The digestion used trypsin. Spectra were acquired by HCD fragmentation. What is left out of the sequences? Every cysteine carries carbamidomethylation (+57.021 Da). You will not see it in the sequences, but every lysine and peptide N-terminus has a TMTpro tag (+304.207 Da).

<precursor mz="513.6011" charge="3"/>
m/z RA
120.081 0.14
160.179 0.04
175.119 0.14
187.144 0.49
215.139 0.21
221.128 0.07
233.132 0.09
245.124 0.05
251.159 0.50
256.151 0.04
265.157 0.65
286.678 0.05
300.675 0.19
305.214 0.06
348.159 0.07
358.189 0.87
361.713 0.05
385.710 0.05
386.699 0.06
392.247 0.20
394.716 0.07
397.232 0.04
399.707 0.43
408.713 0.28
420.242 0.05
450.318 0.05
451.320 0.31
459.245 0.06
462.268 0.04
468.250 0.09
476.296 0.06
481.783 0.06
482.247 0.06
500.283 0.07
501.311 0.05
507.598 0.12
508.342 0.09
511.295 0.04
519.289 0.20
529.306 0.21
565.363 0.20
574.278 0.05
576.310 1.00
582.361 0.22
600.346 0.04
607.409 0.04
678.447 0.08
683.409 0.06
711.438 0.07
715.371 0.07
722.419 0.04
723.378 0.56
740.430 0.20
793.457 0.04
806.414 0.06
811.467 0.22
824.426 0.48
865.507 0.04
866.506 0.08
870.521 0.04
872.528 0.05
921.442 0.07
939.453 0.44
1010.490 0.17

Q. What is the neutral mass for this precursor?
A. Applying (m/z − 1.00728) × 3 yields 1537.781 Da.

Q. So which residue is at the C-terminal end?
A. R, arginine.

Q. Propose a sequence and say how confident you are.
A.
#1 SHADTFGGSISR (confidence 99%)

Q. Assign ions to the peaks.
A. 175.12 = y1; 462.27 = y4; 519.29 = y5; 576.31 = y6; 723.38 = y7; 824.43 = y8; 939.45 = y9; 1010.49 = y10; 574.28 = y11^2; 392.25 = b1; 529.31 = b2; 265.16 = b2^2; 600.35 = b3; 300.68 = b3^2; 715.37 = b4; 358.19 = b4^2; 408.71 = b5^2; 482.25 = b6^2; 245.12 = y2-17; 806.41 = y8-18; 921.44 = y9-18; 511.30 = b2-18; 256.15 = b2-18^2; 399.71 = b5-18^2; 501.31 = a2; 507.60 = precursor-18^3; 120.08 = immonium F; 305.21 = tag ion

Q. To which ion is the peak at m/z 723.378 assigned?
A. m/z 723.378 is identified as y7, representing the last 7 residues (FGGSISR), charge 1+.

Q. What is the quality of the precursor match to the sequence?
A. Theory gives m/z 513.6009; the error is then +0.3 ppm.

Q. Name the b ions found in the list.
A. b1, b2, b3, b4, b5 and b6.

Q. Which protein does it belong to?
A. Traf2 and NCK-interacting protein kinase (Tnik, P83510), residues 851 to 862.